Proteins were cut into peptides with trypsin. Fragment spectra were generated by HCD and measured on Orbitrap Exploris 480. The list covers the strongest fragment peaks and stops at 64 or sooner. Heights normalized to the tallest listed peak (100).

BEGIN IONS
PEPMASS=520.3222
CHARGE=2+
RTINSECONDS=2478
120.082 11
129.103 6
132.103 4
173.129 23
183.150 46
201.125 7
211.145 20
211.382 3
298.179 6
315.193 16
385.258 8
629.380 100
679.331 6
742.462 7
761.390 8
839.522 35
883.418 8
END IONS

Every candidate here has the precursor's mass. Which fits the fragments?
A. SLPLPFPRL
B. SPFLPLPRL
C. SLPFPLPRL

Selected: A, SLPLPFPRL. Ion matches (b and y): 8 for A, 2 for B and 6 for C.

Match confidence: high
Ions assigned: 120.08 -> imm F, 132.10 -> y1, 173.13 -> a2, 183.15 -> LP-CO internal, 201.13 -> b2, 211.15 -> LP internal, 298.18 -> b3, 315.19 -> y5++, 385.26 -> y3, 629.38 -> y5, 742.46 -> y6, 839.52 -> y7